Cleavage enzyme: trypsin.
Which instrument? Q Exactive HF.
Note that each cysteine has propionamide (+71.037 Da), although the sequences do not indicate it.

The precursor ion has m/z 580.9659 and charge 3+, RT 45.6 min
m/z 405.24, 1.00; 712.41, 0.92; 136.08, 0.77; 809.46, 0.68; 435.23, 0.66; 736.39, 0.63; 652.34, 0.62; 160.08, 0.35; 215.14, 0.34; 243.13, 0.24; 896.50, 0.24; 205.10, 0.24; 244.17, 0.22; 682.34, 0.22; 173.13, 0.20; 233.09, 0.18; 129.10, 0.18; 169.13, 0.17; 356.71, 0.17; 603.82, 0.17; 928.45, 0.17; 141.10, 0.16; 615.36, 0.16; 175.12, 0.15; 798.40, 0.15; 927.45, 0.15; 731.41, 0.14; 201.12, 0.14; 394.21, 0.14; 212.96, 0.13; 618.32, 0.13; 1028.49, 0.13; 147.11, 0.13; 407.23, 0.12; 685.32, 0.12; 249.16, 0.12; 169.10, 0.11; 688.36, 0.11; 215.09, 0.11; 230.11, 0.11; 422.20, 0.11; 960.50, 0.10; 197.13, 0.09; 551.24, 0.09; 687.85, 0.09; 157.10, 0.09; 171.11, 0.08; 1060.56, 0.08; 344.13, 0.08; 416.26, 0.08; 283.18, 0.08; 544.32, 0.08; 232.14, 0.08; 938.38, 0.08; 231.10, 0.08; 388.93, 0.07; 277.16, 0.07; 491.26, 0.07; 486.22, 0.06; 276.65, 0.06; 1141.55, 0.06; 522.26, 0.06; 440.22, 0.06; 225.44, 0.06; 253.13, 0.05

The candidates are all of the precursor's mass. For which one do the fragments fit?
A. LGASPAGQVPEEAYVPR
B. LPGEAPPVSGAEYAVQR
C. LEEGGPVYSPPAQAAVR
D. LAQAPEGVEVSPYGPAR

C (LEEGGPVYSPPAQAAVR).

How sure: confident
Labelled peaks: imm Y 136.08; y1 175.12; a2 215.14; b2 243.13; y7^2 356.71; int. PPAQ 394.21; y8^2 405.24; y4 416.26; b5 486.22; y5 544.32; y6 615.36; b7 682.34; y7 712.41; y8 809.46; y9 896.50
Probably co-isolated: MTELYDYPK (2+, m/z 580.27): y1 147.11; b2 233.09; y2 244.17; y3 407.23; y4 522.26; y5 685.32; y6 798.40; y7 927.45; y8 1028.49